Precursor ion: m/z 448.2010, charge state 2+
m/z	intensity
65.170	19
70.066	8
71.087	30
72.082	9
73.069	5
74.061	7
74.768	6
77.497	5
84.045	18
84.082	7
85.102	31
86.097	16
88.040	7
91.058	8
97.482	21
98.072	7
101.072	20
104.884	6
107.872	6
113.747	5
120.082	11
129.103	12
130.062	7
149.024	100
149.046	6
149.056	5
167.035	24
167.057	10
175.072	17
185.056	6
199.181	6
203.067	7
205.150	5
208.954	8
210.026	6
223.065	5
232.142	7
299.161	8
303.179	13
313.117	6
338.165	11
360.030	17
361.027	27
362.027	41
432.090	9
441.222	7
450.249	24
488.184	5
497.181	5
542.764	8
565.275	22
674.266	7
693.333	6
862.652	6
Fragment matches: 84.05 is imm. Q-NH3 | 88.04 is a1+ | 101.07 is imm. Q | 120.08 is imm. F | 175.07 is a2+ | 185.06 is b2-H2O+ | 203.07 is b2+ | 232.14 is y2+ | 303.18 is y3+ | 313.12 is b3-H2O+ | 338.17 is y6-H2O++ | 450.25 is y4+ | 565.28 is y5+ | 693.33 is y6+
Top hit: DSQDFAGR, 99%
Modified residues: none
Molecular formula: C36H54N12O15
Calculated monoisotopic mass: 894.3832 Da
Precursor error: +4.8 ppm
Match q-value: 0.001
Observed mass: 894.387 Da
Order not shown by the fragments: D1-S2, G7-R8

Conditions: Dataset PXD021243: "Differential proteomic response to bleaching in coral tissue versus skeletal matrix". Conditions of this sample: organism: Montipora capitata; material: skeletal matrix; treatment: non-bleached. Peptides were generated by digestion with trypsin. Instrument used: Q Exactive. Fragmentation used: HCD.